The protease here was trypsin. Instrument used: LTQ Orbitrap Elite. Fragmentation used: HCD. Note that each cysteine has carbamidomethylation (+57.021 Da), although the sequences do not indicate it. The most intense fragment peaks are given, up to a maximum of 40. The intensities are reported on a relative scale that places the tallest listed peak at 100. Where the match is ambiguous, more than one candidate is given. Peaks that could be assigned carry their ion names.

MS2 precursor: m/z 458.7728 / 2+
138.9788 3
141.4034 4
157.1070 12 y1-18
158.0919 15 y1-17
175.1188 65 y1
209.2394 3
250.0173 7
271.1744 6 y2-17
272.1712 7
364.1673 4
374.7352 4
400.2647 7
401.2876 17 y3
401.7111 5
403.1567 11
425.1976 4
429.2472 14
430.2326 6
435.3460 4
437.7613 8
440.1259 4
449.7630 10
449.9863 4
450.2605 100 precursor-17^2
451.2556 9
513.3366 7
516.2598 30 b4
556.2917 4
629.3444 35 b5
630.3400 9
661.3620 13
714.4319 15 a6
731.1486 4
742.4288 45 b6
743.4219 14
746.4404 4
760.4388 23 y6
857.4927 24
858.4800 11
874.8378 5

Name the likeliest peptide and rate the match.
  RVMELIR 98%

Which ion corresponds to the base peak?
What appears at m/z 450.2605 is precursor-17^2, namely the whole peptide after loss of ammonia.